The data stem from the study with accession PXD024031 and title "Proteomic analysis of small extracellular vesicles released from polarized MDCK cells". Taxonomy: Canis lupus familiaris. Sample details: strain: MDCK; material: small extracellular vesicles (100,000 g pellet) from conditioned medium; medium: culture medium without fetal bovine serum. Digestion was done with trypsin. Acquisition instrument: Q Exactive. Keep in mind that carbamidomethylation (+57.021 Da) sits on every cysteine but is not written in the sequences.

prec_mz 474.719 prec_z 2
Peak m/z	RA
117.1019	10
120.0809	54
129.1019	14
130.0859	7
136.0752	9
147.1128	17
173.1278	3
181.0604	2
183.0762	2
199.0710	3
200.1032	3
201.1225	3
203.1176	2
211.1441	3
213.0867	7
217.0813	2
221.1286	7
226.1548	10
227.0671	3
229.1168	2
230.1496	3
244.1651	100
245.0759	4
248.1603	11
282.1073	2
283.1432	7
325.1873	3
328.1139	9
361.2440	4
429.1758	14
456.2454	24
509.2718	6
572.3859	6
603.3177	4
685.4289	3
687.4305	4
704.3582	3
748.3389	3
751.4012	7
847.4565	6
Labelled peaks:
m/z 147.11: y1 +K
m/z 244.17: y2 +P
m/z 456.25: y4 +PD
m/z 603.32: y5 +F
m/z 704.36: y6 +T
m/z 245.08: b2 +ED
m/z 129.10: y1-H2O
m/z 130.09: y1-NH3
m/z 226.15: y2-H2O
m/z 227.07: b2-H2O
m/z 328.11: b3-H2O
m/z 217.08: a2
m/z 213.09: int(PD)
m/z 120.08: immonium F
Match: EDTFPDPK, probability 0.99
Modified residues: none; Theoretical neutral mass: 947.4236 Da; Intensity explained: 67%; Observed mass: 947.423 Da